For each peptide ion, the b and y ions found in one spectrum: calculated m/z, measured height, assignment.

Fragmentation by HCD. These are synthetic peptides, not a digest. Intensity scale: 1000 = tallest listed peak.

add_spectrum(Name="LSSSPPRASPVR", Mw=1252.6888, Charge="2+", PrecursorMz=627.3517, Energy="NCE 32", mz=[175.119,201.123,288.155,371.240,375.187,391.735,440.262,442.235,458.272,483.778,527.294,529.309,570.810,725.394,782.463,796.431,879.516,883.463,1079.584], intensity=[1000,190,10,60,40,10,280,20,50,80,90,90,60,50,20,20,30,80,410], label=["y1","b2","b3","y3","b4","y7++","y8++","b9++","y4","y9++","y10++","y5","y11++","b7","y7","b8","y8","b9","b11"])

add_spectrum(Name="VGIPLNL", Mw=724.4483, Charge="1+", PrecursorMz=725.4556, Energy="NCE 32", mz=[246.145,270.181,359.229,367.234,456.282,480.318,569.366,594.361], intensity=[360,30,70,110,1000,40,40,20], label=["y2","b3","y3","b4","y4","b5","y5","b6"])

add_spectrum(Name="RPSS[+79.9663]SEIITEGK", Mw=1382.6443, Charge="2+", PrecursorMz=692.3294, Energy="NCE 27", mz=[147.113,204.134,254.161,333.177,434.225,547.309,660.393,724.266,837.350,876.467,950.434,1043.466,1130.498,1180.525,1237.546], intensity=[170,440,1000,150,410,220,90,120,200,80,210,120,270,150,80], label=["y1","y2","b2","y3","y4","y5","y6","b6","b7","y8","b8","y9","y10","b10","b11"])

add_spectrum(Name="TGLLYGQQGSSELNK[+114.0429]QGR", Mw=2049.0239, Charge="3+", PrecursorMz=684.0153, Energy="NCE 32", mz=[159.076,175.119,232.140,272.160,301.672,358.694,360.199,385.245,415.236,523.273,548.308,595.300,602.337,659.329,716.380,723.358,751.869,829.464,833.401,861.446,946.485,958.506,1045.538,1132.571,1189.592,1317.651,1502.731], intensity=[310,110,320,1000,20,10,370,140,20,10,40,20,240,40,470,30,40,260,150,20,60,150,190,110,330,90,20], label=["b2","y1","y2","b3","y4++","y5++","y3","b4","y6++","y8++","b5","y10++","y4","y11++","y5","y12++","y13++","y6","y14++","b8","y16++","y7","y8","y9","y10","y11","y13"])

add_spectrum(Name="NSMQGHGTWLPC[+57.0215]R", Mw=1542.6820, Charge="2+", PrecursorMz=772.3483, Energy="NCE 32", mz=[175.119,202.082,333.123,335.150,432.202,513.751,542.261,545.286,606.291,655.262,671.811,712.283,715.327,731.366,813.331,832.413,889.435,999.410,1026.494,1083.515,1112.494,1211.574], intensity=[400,240,170,60,1000,120,90,240,80,140,150,40,60,260,40,210,930,80,300,620,150,270], label=["y1","b2","b3","y2","y3","y8++","y9++","y4","y10++","b6","y11++","b7","y12++","y5","b8","y6","y7","b9","y8","y9","b10","y10"])